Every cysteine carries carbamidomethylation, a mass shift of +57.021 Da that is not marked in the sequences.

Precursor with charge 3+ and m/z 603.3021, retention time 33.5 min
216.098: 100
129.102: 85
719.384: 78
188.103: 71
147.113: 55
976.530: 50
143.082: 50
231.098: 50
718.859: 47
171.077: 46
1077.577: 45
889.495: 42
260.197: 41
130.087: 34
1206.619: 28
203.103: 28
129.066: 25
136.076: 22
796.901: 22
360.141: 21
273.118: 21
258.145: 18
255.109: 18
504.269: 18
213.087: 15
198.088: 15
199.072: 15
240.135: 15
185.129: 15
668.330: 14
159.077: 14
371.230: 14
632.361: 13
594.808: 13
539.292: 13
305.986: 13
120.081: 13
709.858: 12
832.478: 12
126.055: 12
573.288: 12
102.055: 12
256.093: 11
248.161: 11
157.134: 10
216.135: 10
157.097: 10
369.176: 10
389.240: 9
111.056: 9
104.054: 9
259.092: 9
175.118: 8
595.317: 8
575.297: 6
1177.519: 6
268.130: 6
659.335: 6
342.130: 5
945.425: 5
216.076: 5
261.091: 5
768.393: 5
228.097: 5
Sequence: NTGVTEETSGISKDEIK (almost certain, 99%)
Modified residues: none | Molecular formula: C74H126N20O32 | Organism: Clostridioides difficile | Measured neutral mass: 1806.884 Da | Stretches of unproven order: N1-T2
Peak annotations: 216.098 [b2] | 129.102 [y1-18] | 719.384 [y6] | 188.103 [a2] | 147.113 [y1] | 976.530 [y9] | 231.098 [TE internal] | 718.859 [y13^2] | 1077.577 [y10] | 889.495 [y8] | 260.197 [y2] | 130.087 [y1-17] | 1206.619 [y11] | 203.103 [TE-28 internal] | 796.901 [y15^2] | 360.141 [TEE internal] | 273.118 [b3] | 258.145 [TGV internal] | 255.109 [b3-18] | 504.269 [y4] | 213.087 [TE-18 internal] | 198.088 [b2-18] | 199.072 [b2-17] | 240.135 [TGV-18 internal] | 668.330 [y12^2] | 159.077 [TG internal] | 371.230 [y3-18] | 632.361 [y5] | 594.808 [y11-18^2] | 539.292 [y10^2] | 709.858 [y13-18^2] | 832.478 [y7] | 102.055 [immonium E] | 256.093 [b3-17] | 216.135 [SK internal] | 157.097 [GV internal] | 389.240 [y3] | 259.092 [EE internal] | 659.335 [y12-18^2] | 342.130 [TEE-18 internal] | 768.393 [y14^2]

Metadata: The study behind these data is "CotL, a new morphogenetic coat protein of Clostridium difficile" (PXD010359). organism=Clostridioides difficile 630. Conditions of this sample: strain: 630; material: spores; extract: total spore proteins, urea 8 M. Proteins were subjected to digestion with trypsin. Fragmentation was carried out by HCD, with Q Exactive HF as the instrument.